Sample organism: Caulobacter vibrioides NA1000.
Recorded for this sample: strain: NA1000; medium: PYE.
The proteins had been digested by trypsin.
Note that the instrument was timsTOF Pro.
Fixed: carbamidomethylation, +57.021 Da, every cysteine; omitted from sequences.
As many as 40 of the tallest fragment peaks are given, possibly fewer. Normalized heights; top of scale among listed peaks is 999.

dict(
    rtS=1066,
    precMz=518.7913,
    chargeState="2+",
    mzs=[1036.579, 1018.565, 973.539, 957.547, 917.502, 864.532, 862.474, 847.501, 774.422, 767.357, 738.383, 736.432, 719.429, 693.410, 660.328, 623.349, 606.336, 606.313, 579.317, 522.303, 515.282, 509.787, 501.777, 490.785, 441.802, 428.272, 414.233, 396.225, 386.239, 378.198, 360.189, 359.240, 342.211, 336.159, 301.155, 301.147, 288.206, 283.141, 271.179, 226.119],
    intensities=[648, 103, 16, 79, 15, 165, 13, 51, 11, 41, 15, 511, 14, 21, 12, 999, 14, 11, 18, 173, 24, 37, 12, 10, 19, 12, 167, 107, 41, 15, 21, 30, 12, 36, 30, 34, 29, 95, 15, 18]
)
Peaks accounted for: 623.349 y5, 1036.579 parent, 736.432 y6, 522.303 y4, 414.233 b4, 864.532 y7, 396.225 b4-H2O, 283.141 b3-H2O, 847.501 y7-NH3, 386.239 a4, 509.787 parent-H2O^2, 301.147 b3, 359.240 y3, 288.206 y2, 515.282 b5, 271.179 y2-NH3, 606.336 y5-NH3, 862.474 b8, 342.211 y3-NH3, 660.328 b6-H2O
Best candidate: GDKITYAIR, tentative, 50%; else GDKITYALR, tentative, 50%
Precursor neutral mass: 1035.568 Da